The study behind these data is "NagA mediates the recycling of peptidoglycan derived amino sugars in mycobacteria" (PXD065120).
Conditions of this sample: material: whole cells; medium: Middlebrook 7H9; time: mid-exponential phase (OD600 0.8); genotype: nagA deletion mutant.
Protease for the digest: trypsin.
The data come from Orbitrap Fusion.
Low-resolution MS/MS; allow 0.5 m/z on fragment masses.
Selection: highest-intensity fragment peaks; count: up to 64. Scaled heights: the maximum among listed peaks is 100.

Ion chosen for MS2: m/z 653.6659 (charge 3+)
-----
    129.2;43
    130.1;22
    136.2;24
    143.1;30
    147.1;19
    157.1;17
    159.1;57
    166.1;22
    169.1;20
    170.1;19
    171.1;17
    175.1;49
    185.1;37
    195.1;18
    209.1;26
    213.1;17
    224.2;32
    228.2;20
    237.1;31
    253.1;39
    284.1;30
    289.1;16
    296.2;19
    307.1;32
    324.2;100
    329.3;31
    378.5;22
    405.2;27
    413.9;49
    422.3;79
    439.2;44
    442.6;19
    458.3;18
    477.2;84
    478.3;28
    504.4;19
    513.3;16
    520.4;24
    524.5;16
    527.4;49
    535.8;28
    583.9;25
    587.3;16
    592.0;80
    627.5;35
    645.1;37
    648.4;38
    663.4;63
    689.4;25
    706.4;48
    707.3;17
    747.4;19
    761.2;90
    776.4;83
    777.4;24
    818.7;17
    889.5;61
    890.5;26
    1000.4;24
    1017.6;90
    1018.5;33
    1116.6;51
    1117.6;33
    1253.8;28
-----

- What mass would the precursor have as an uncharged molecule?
  Taking the proton mass 1.00728 off the m/z and then multiplying by 3 gives 1957.976 Da.

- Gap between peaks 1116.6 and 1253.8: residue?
  The spacing comes out at 137.2. That corresponds to histidine (H), residue mass 137.1.

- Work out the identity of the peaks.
  175.1 y(1)
477.2 y(4)
663.4 y(6)
776.4 y(7)
889.5 y(8)
1017.6 y(9)
1116.6 y(10)
1253.8 y(11)
627.5 y(11)²⁺
761.2 y(14)²⁺
818.7 y(15)²⁺
324.2 b(2)
439.2 b(3)
706.4 b(6)
422.3 b(7)²⁺
535.8 b(9)²⁺
157.1 y(1)-H2O
296.2 a(2)
592.0 y(16)³⁺ or b(10)²⁺
159.1 imm(W)
478.3 y(4) M+1
707.3 b(6) M+1
777.4 y(7) M+1
890.5 y(8) M+1
1018.5 y(9) M+1
1117.6 y(10) M+1

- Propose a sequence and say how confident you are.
  WHDPAVHVQLLADSNTR
Certainty: 99%

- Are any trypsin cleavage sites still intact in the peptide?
  None present.